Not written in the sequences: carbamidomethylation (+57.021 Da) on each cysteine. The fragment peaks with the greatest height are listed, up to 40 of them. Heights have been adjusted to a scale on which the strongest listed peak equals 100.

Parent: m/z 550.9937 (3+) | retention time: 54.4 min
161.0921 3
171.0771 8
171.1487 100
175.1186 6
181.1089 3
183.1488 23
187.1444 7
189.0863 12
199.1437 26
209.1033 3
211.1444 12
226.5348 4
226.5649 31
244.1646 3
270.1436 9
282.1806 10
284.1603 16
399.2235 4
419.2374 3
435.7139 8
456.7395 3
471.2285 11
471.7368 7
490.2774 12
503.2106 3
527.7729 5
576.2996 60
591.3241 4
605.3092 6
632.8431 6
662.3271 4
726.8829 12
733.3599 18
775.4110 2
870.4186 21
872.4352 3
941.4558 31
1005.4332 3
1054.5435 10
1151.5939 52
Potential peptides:
1) RVYEGGLHVLGIIPK, 0.90
Formula: C77H127N21O19
Monoisotopic mass: 1649.9617 Da
Precursor error: -1.5 ppm
Bonds covered: 7 of 14
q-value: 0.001
Stretches of unproven order: R1-Y3, E4-G5, V9-G11, P14-K15
Interpreted peaks: y2 = 244.1646, b3 = 419.2374, b8(2+) = 456.7395, b11(2+) = 591.3241, b5 = 605.3092, b6 = 662.3271, b7 = 775.4110

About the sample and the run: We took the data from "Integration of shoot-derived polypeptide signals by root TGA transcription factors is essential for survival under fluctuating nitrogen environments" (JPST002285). The sample derives from Arabidopsis thaliana. Protease for the digest: trypsin. Setup: Orbitrap Exploris 480, HCD.